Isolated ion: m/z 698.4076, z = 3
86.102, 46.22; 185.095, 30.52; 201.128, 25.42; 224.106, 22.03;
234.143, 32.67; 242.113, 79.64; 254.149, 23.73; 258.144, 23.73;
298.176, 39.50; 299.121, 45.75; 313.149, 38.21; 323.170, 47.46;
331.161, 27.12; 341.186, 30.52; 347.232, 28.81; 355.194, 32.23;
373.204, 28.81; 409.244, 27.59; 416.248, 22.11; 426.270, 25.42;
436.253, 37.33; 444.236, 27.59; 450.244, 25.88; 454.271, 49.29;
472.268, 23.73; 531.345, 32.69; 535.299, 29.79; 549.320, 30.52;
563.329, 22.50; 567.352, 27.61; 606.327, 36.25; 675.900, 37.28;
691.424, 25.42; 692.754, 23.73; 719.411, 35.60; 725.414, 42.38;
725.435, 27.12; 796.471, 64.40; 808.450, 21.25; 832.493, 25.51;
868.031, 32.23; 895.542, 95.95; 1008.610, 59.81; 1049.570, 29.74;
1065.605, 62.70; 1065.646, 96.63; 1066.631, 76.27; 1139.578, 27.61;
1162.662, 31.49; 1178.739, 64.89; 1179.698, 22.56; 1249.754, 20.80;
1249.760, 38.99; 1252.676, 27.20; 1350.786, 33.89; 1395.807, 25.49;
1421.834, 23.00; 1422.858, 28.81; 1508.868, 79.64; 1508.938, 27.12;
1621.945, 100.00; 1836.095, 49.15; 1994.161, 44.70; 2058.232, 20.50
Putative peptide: VGTTLLSATAIGIVAH(+57.02)ALLSK
Probability: 0.90
Modified residues: carbamidomethylation on H16
Calculated mass: 2092.2256 Da
Error: -11.8 ppm
Annotated peaks: y2+ 234.143, y3+ 347.232, y5+ 531.345, y6+ 725.435, y7+ 796.471, y8+ 895.542, y9+ 1008.610, y10+ 1065.646, y11+ 1178.739, y12+ 1249.760, y13+ 1350.786, y13++ 675.900, y14+ 1421.834, y15+ 1508.868, y16+ 1621.945, y17++ 868.031, y18+ 1836.095, y20+ 1994.161, b3+ 258.144, b5+ 472.268, b4-H2O+ 341.186, b5-H2O+ 454.271, b6-H2O+ 567.352, b8-H2O+ 725.414, b17-H2O++ 808.450, internal-SATA 331.161, internal-GTTL 373.204, internal-AH(+57.02)AL 450.244

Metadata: Sample details: organism: Helicobacter pylori. Protease: trypsin.